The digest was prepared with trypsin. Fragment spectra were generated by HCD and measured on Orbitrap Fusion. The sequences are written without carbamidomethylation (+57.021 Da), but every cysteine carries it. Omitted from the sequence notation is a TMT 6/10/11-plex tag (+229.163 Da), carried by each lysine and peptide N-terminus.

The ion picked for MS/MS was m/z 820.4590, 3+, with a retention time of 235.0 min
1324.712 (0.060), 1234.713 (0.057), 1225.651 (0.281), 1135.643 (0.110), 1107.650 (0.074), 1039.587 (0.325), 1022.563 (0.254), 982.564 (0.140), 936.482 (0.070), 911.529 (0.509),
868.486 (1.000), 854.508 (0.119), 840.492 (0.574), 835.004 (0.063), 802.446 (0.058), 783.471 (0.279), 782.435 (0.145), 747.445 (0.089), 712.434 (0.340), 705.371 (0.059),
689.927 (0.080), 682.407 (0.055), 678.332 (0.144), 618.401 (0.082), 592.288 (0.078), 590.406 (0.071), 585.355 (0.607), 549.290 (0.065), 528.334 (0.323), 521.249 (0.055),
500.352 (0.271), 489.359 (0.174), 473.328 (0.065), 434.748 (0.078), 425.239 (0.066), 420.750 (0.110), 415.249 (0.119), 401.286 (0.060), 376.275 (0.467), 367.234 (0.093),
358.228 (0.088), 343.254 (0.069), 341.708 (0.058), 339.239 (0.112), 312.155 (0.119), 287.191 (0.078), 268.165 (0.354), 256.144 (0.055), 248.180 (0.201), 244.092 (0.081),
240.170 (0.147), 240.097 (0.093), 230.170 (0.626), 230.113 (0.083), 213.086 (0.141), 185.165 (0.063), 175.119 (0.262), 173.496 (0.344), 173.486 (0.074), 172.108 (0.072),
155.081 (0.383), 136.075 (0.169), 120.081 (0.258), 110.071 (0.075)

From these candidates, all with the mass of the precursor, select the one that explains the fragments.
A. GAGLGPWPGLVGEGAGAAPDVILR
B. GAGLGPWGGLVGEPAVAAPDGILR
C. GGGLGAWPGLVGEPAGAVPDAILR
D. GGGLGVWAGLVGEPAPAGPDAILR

A, peptide GAGLGPWPGLVGEGAGAAPDVILR. b and y ion matches: 21 for A, 11 for B, 7 for C and 4 for D.

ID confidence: 99%
Fragment assignments:
155.08	internal GP
175.12	y_1
213.09	internal PD
230.17	cleaved tag
244.09	internal GEG
268.17	internal LGP
287.19	b_1
312.16	internal PDV
358.23	b_2
367.23	internal PGLV
401.29	y_3
415.25	b_3
425.24	internal PDVI
500.35	y_4
528.33	b_4
585.36	b_5
682.41	b_6
712.43	y_6
783.47	y_7
840.49	a_7
854.51	y_8
868.49	b_7
911.53	y_9
982.56	y_10
1022.56	b_9
1039.59	y_11
1107.65	a_10
1135.64	b_10
1225.65	y_13
1234.71	b_11
1324.71	y_14